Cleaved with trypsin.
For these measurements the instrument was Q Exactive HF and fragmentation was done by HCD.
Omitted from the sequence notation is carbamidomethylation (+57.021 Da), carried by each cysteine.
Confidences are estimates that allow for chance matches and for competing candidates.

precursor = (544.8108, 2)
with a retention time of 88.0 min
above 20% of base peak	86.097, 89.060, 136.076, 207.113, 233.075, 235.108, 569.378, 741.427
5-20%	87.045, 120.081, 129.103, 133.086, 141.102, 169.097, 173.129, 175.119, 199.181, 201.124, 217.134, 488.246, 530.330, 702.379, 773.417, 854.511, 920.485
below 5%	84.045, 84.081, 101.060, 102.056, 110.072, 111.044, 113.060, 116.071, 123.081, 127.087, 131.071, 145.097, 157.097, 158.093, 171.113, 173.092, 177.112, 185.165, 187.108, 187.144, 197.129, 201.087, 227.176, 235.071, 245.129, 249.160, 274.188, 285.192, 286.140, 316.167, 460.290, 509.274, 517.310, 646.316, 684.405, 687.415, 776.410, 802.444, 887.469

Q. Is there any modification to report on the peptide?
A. No reportable modification.

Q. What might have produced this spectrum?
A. AYLGDPVVVR, firm

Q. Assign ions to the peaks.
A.
86.097  imm L/I
136.076  imm Y
158.093  y1-NH3
171.113  int(LG)
175.119  y1
197.129  int(PV)
207.113  a2
235.108  b2
274.188  y2
285.192  y5++
286.140  int(LGD)
569.378  y5
684.405  y6
741.427  y7
854.511  y8

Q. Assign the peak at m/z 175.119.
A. The ion at m/z 175.119 is y1, corresponding to the last residue (R), charge 1+.

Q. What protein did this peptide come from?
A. Plastocyanin-like domain-containing protein (NITINOP_0728, A0A0S4KMV8), residues 1080 to 1089.

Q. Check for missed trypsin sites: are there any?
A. The peptide contains none.

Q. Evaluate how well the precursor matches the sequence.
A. With a calculated m/z of 544.8086, the error comes to +4.1 ppm.